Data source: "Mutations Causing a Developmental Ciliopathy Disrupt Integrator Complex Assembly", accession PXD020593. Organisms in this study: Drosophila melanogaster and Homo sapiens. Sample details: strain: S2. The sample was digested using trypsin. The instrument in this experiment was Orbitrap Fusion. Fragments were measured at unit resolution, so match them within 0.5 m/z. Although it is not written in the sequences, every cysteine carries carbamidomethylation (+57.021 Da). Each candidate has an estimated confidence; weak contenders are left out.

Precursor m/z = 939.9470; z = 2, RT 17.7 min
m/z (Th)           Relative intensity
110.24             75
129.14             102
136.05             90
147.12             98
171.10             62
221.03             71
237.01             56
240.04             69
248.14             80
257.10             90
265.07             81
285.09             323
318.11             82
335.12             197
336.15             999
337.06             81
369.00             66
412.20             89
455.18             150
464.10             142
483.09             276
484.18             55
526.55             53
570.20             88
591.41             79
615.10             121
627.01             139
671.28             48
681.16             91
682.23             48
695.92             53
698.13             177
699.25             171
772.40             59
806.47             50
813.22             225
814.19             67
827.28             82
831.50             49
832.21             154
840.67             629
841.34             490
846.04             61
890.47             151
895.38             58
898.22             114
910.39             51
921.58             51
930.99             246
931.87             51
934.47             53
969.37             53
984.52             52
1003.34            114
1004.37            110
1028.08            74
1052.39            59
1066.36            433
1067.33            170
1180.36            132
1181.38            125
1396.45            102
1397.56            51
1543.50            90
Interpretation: VVHFSENPAAEAYESTK [0.99]
Modifications: none
Calculated mass: 1877.8796 Da
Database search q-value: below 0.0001
Protein: GM14169p (Mad1, Q95S25)
Organism: Drosophila melanogaster
Observed mass: 1877.879 Da
Order taken from the database: none
Explained peaks:
m/z 136.05: Imm-Y
m/z 147.12: y1+
m/z 171.10: a2+
m/z 248.14: y2+
m/z 318.11: b3-H2O+
m/z 335.12: y3+
m/z 336.15: b3+
m/z 455.18: a4+
m/z 464.10: y4+
m/z 483.09: b4+
m/z 484.18: b4+ isotope
m/z 526.55: b10++
m/z 570.20: b5+
m/z 627.01: y5+
m/z 671.28: a6+
m/z 681.16: b6-H2O+ or y6-NH3+
m/z 698.13: y6+
m/z 772.40: y14++
m/z 813.22: b7+
m/z 814.19: b7+ isotope
m/z 827.28: y7+
m/z 840.67: y15++
m/z 890.47: y16++
m/z 898.22: y8+
m/z 910.39: b8+
m/z 930.99: p-H2O++
m/z 969.37: y9+
m/z 1052.39: b10+
m/z 1066.36: y10+
m/z 1067.33: y10+ isotope
m/z 1180.36: y11+
m/z 1396.45: y13+
m/z 1543.50: y14+